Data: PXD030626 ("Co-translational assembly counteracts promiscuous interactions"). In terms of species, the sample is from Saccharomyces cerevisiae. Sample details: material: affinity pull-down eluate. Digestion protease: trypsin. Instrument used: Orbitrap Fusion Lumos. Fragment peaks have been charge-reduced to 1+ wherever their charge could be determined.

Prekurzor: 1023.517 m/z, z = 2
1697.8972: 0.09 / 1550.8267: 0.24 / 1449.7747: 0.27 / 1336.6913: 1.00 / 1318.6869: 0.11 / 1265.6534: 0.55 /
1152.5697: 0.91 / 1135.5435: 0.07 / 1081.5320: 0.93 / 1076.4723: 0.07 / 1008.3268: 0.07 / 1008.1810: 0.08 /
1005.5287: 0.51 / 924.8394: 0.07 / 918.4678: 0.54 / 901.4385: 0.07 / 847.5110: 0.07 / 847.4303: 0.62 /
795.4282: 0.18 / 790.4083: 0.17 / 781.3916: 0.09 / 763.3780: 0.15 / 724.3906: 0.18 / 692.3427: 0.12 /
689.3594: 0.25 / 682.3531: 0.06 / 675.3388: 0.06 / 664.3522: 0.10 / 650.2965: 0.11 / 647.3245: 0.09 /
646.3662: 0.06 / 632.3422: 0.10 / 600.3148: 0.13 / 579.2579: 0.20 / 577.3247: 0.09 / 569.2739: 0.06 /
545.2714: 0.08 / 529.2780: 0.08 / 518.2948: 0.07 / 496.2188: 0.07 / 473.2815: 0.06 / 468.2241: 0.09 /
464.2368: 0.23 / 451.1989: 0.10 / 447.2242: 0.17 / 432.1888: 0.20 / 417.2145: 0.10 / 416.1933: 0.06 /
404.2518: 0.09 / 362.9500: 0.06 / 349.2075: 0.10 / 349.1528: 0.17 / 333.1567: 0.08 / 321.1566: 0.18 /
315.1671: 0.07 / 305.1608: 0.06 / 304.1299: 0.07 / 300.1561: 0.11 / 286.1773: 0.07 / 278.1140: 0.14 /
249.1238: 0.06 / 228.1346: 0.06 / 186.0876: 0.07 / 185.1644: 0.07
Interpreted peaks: {"y4": 404.2518, "y5": 518.2948, "y6": 632.3422, "y7": 689.3594, "y8": 790.4083, "y9": 847.4303, "y10": 918.4678, "y11": 1081.5320, "y12": 1152.5697, "y13": 1265.6534, "y14": 1336.6913, "y15": 1449.7747, "y16": 1550.8267, "y17": 1697.8972, "b3": 278.1140, "b4": 349.1528, "b5": 496.2188, "b8": 781.3916, "y10-NH3": 901.4385, "y12-NH3": 1135.5435, "y14-H2O": 1318.6869, "b6-H2O": 579.2579, "b7-H2O": 692.3427, "b8-H2O": 763.3780, "a4": 321.1566, "a5": 468.2241, "int GGA": 186.0876, "int FT": 249.1238, "int TIA": 286.1773, "int GGAF": 333.1567}
Sequences that fit:
- YGGAFTIALAYAGTGNNSAVK (near certain)
Modifications: none
Elemental formula: C92H140N24O29
Calculated monoisotopic mass: 2045.0218 Da
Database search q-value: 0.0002
Source protein: 26S proteasome regulatory subunit RPN2 (RPN2, P32565)
Species: Saccharomyces cerevisiae
Order not fixed by the main ion series: Y1-G3, S18-K21